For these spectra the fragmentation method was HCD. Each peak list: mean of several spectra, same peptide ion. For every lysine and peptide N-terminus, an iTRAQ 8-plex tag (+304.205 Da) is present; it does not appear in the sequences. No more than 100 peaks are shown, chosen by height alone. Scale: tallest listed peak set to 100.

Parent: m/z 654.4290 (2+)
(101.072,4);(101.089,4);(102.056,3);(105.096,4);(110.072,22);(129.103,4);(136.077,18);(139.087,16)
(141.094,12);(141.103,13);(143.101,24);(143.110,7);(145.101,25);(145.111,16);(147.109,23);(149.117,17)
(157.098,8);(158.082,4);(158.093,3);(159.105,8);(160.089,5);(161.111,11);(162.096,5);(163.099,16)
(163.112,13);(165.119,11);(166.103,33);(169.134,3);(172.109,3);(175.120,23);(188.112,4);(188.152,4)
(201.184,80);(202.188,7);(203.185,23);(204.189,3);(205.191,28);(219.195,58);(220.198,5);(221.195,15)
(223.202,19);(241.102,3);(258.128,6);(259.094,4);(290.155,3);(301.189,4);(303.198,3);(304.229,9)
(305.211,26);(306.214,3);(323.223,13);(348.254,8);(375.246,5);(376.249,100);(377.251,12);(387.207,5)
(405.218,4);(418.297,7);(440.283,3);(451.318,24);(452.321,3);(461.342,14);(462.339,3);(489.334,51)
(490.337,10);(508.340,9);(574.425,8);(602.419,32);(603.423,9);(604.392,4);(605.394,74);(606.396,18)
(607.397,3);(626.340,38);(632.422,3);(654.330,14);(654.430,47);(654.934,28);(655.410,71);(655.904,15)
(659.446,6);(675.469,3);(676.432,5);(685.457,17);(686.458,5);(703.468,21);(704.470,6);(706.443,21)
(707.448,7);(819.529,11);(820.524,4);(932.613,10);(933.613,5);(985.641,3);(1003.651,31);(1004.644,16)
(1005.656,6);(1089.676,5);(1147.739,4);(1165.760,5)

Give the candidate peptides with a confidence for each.
ALLTPGK 0.99

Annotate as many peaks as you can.
376.249 b1
605.394 y3
489.334 b2
654.430 prec++
602.419 b3
654.934 prec++ 13C
305.211 cleaved tag
451.318 y1
706.443 y4
703.468 b4
606.396 y3 13C
685.457 b4-H2O
461.342 a2
377.251 b1 13C
819.529 y5
932.613 y6
490.337 y2-H2O
508.340 y2
603.423 b3 13C
348.254 a1
574.425 a3
707.448 y4 13C
704.470 b4 13C
686.458 b4-H2O 13C
933.613 y6 13C
820.524 y5 13C
452.321 y1 13C
607.397 y3 13C2
306.214 cleaved tag 13C
675.469 a4
462.339 a2 13C